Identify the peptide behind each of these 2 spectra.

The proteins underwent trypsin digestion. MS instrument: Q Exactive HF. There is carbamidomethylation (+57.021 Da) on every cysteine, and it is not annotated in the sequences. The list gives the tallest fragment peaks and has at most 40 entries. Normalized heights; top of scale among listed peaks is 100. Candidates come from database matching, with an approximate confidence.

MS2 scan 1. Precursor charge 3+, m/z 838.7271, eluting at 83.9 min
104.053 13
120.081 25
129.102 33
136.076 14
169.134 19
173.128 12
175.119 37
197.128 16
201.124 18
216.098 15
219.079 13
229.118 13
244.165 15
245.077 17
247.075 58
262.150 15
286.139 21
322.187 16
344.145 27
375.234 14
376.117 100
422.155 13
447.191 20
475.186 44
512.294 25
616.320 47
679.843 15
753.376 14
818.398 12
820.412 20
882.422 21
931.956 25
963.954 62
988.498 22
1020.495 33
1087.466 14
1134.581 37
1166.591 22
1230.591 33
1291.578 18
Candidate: MDEVIYEEFKGTGNM[Oxidation]ELHLSR (almost certain, 99%)
Chemical formula: C108H168N28O37S2
Precursor error: +1.1 ppm
Share of listed intensity explained: 73%
Precursor neutral mass: 2513.159 Da
Identified fragments: 104.053 (Imm-M); 120.081 (Imm-F); 136.076 (Imm-Y); 173.128 (internal-LS-CO); 175.119 (y1); 201.124 (internal-LS); 216.098 (internal-GTG); 219.079 (a2); 229.118 (internal-EV); 245.077 (internal-DE); 247.075 (b2); 262.150 (y2); 344.145 (internal-DEV); 375.234 (y3); 376.117 (b3); 422.155 (internal-YEE); 447.191 (a4); 475.186 (b4); 512.294 (y4); 679.843 (y12^2); 753.376 (y13^2); 882.422 (y15^2); 931.956 (y16-CH4SO^2); 963.954 (y16^2); 988.498 (y17-CH4SO^2); 1020.495 (y17^2); 1166.591 (y11-CH4SO); 1230.591 (y11)

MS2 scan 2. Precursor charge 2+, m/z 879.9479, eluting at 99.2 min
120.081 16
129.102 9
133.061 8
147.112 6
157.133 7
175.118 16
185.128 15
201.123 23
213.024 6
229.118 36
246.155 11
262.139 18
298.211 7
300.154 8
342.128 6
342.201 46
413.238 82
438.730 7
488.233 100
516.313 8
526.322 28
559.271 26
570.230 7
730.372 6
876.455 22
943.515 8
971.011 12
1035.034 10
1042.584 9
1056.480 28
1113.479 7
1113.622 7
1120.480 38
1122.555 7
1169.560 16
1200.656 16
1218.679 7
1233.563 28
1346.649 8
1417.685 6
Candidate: DIIAILGM[Oxidation]DELAPEDK (almost certain, 99%)
Chemical formula: C76H127N17O28S
Precursor error: +3.1 ppm
Share of listed intensity explained: 73%
Precursor neutral mass: 1757.881 Da
Identified fragments: 129.102 (y1-H2O); 147.112 (y1); 157.133 (internal-IA-CO); 185.128 (internal-IA); 201.123 (a2); 229.118 (b2); 262.139 (y2); 298.211 (internal-IIA); 342.128 (internal-PED); 342.201 (b3); 413.238 (b4); 488.233 (y4); 526.322 (b5); 559.271 (y5); 1056.480 (y10-CH4SO); 1120.480 (y10); 1169.560 (y11-CH4SO); 1233.563 (y11); 1346.649 (y12); 1417.685 (y13)